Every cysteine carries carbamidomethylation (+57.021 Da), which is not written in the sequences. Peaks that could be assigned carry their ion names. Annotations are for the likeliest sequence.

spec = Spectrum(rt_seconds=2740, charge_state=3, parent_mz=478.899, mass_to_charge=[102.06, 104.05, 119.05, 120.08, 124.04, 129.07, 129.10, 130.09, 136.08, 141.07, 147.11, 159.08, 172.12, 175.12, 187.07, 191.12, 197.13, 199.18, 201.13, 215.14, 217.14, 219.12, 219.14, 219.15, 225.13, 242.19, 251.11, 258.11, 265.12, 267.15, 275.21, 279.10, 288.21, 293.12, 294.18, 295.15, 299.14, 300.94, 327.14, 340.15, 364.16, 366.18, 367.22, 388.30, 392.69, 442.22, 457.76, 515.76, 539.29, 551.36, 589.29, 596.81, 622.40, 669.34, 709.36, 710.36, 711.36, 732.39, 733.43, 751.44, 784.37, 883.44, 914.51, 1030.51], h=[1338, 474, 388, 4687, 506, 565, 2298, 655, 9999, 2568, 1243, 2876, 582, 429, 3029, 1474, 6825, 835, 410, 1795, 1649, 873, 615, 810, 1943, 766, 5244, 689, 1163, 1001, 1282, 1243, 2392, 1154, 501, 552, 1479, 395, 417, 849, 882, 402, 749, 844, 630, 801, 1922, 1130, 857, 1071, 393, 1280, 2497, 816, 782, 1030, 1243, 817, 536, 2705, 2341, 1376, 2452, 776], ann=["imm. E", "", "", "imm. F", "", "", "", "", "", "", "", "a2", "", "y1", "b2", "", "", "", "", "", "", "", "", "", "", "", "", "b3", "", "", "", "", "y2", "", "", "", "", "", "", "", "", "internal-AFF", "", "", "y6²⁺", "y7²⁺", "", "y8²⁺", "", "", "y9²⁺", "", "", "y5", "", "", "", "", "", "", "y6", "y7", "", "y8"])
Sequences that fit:
* GEAFFVDEHDLR: 0.99
Mods: none; Formula: C64H91N17O21; Explained intensity: 25%; Backbone bonds with an ion: 8 of 11; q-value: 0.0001; Order not fixed by the main ion series: G1-E2, E8-D10
Likely also present: ELDYYEAYLKK, charge 3, m/z 478.92; its peaks: y1 147.11, y2 275.21, y3 388.30, y4 551.36, y5 622.40, y6 751.44, y7 914.51

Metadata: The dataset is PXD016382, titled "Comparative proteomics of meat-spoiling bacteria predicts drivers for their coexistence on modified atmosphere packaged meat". Conditions of this sample: material: bacterial cells; medium: meat simulation medium; time: exponential growth phase. Proteins were cut into peptides with trypsin. Instrument: Q Exactive HF-X; fragmentation: HCD.